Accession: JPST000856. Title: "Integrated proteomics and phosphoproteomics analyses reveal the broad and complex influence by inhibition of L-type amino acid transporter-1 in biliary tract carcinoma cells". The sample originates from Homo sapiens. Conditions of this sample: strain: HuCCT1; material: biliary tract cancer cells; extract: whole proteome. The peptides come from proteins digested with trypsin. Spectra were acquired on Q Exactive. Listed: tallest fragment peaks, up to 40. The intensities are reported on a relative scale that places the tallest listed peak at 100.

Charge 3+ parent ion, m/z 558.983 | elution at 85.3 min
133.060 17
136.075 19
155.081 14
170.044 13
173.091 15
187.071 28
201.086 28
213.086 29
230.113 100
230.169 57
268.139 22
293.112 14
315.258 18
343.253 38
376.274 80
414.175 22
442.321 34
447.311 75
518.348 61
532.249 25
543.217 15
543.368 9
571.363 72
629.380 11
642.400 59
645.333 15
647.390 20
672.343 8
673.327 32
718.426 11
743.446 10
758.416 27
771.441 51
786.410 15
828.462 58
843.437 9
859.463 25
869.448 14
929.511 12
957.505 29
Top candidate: (+229.16)-IVQ(+0.98)AEGEAEAAK(+229.16) [0.99]
Chemical formula: C67[13C]8H125N15[15N]2O25 | Monoisotopic mass: 1673.9242 Da | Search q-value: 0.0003 | Protein: Prohibitin-2 (PHB2, Q99623) | Precursor neutral mass: 1673.927 Da | Stretches of unproven order: none
Ions assigned:
376.27 → y1
447.31 → y2
518.35 → y3
647.39 → y4
718.43 → y5
343.25 → b1
442.32 → b2
571.36 → b3
642.40 → b4
771.44 → b5
828.46 → b6
957.51 → b7
629.38 → y4-H2O
315.26 → a1
543.37 → a3
743.45 → a5
929.51 → a7
173.09 → int. Q(+0.98)A-CO
187.07 → int. EG
201.09 → int. Q(+0.98)A
230.17 → tag ion